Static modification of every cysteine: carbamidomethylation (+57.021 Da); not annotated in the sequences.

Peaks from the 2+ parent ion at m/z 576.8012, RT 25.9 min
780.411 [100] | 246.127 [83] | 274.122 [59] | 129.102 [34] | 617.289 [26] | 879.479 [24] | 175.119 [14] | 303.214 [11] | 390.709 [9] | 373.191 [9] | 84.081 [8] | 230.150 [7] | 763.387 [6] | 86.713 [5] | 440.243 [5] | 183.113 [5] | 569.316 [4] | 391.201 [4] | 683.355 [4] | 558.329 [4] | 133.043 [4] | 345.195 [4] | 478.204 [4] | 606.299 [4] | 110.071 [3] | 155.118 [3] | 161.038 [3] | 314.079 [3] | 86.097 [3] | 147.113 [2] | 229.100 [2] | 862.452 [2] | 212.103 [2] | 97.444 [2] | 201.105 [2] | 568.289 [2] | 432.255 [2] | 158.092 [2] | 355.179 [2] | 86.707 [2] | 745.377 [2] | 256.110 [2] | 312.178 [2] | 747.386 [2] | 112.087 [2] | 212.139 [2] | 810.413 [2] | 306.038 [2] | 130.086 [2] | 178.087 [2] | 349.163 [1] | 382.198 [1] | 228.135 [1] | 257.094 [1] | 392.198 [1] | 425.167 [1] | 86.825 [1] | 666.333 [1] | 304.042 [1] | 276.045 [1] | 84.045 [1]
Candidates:
1. CIVPNHEKR (0.99)
Elemental formula: C48H81N17O14S
Monoisotopic mass: 1151.5870 Da
Precursor error: +0.8 ppm
Explained intensity: 75%
Source protein: Myosin-14 (Myh14, Q6URW6)
Species: Mus musculus
Peak assignments: 780.411 y(6), 246.127 a(2), 274.122 b(2), 879.479 y(7), 175.119 y(1), 303.214 y(2), 390.709 y(6)^2+, 373.191 b(3), 84.081 immonium K-NH3, 763.387 y(6)-NH3, 440.243 y(7)^2+, 569.316 y(4), 683.355 y(5), 133.043 a(1), 345.195 a(3), 478.204 int PNHE, 606.299 int PNHEK, 110.071 immonium H, 86.097 immonium L/I, 862.452 y(7)-NH3, 212.103 int PN, 568.289 precursor-NH3^2+, 432.255 y(3), 158.092 y(1)-NH3, 355.179 b(3)-H2O, 256.110 b(2)-H2O, 112.087 immonium R-NH3, 349.163 int PNH, 382.198 y(6)-NH3^2+, 666.333 y(5)-NH3, 84.045 immonium E-H2O

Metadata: The sample analysed here came from Mus musculus. The sample: material: whole brain lysate immunoprecipitate; treatment: anti-Gαo IP, GTPγS; dose: 100 µM nucleotide; extract: gel plug in-gel tryptic digest. Digestion was done with trypsin. Acquired on Q Exactive Plus with HCD.